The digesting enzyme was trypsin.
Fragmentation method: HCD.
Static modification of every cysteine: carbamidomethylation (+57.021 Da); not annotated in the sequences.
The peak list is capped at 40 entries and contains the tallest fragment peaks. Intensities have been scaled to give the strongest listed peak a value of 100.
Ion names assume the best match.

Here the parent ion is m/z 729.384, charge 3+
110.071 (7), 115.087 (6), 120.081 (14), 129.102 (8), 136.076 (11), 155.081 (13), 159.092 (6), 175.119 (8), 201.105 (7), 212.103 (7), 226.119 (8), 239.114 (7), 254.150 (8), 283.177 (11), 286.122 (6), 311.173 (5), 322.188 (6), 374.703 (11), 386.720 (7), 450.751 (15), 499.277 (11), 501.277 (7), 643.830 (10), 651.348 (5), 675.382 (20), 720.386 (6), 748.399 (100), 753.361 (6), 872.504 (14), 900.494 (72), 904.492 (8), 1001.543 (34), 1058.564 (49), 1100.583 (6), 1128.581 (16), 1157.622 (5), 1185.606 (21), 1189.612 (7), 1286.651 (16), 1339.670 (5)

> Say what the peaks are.
- y1 +R, 175.119
- y2 +F, 322.188
- y3++ +E, 226.119
- y5 +SL, 651.348
- y6 +P, 748.399
- y6++, 374.703
- y8 +GV, 904.492
- y9 +P, 1001.543
- y9++, 501.277
- y10 +G, 1058.564
- y11 +M, 1189.612
- y12 +P, 1286.651
- y12++, 643.830
- b5, 675.382
- b6++ +P, 386.720
- b7 +Q, 900.494
- b7++, 450.751
- b8++ +P, 499.277
- b9 +M, 1128.581
- b10 +G, 1185.606
- b12 +PG, 1339.670
- a7, 872.504
- a10, 1157.622
- internal GP, 155.081
- internal GPG, 212.103
- internal PGV, 254.150
- internal PMG, 286.122
- internal GPGV, 311.173
- imm. F, 120.081
- imm. Y, 136.076

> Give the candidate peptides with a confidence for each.
- LLREYPQPMGPGVPSLEFR, very strong, 99%

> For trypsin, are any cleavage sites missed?
missed=1; after R3.

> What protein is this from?
SH3 and multiple ankyrin repeat domains 2 (Shank2, D3Z5K8, Mus musculus), residues 121 to 139.

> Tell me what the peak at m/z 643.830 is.
m/z: 643.830 | Ion: y12++ | Description: the last 12 residues (PMGPGVPSLEFR), charge 2+